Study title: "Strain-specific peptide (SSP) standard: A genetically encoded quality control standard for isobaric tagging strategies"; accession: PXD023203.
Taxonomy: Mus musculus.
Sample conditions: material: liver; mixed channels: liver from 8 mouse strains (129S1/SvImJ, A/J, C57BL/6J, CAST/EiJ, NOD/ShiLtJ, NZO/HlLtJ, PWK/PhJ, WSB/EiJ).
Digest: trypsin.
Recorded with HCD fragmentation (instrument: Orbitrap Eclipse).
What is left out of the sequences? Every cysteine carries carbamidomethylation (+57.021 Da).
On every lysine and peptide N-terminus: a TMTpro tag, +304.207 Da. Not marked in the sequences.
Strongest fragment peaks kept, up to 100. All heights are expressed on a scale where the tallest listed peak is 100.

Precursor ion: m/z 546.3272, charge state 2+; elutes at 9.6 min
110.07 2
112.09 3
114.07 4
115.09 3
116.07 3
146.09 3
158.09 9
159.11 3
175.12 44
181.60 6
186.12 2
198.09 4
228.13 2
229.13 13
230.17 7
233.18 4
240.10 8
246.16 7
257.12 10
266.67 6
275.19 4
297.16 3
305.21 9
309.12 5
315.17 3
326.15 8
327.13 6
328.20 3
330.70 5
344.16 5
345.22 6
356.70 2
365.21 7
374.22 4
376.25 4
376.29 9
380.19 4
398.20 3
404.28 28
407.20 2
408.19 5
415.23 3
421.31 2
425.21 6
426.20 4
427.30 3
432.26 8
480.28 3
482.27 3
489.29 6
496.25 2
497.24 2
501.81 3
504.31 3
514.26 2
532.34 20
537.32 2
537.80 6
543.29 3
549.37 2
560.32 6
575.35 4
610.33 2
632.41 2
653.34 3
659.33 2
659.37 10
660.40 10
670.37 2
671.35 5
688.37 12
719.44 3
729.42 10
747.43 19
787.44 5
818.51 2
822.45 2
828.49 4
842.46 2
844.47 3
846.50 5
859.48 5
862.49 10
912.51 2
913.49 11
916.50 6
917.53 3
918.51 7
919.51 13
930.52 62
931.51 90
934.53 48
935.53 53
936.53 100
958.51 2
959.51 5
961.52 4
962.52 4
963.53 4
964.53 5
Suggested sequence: VQQSVAR (99%)
Molecular formula: C40[13C]7H83N13[15N]2O14; Calculated monoisotopic mass: 1090.6419 Da; From protein: Pyridoxal phosphate homeostasis protein (Plpbp, Q9Z2Y8); Location: 24-30; Species: Mus musculus; Order not shown by the fragments: none
Fragment annotation:
* 175.12 = y_1 +R
* 246.16 = y_2 +A
* 345.22 = y_3 +V
* 432.26 = y_4 +S
* 560.32 = y_5 +Q
* 688.37 = y_6 +Q
* 404.28 = b_1 +V
* 532.34 = b_2 +Q
* 660.40 = b_3 +Q
* 747.43 = b_4 +S
* 846.50 = b_5 +V
* 917.53 = b_6 +A
* 158.09 = y_1-NH3
* 229.13 = y_2-NH3
* 328.20 = y_3-NH3
* 415.23 = y_4-NH3
* 543.29 = y_5-NH3
* 670.37 = y_6-H2O
* 671.35 = y_6-NH3
* 729.42 = b_4-H2O
* 828.49 = b_5-H2O
* 376.29 = a_1
* 632.41 = a_3
* 719.44 = a_4
* 818.51 = a_5
* 537.32 = precursor-H2O 2+
* 297.16 = internal QSV-H2O
* 315.17 = internal QSV
* 326.15 = internal QQS-H2O
* 344.16 = internal QQS
* 112.09 = Imm-R-NH3
* 305.21 = tag ion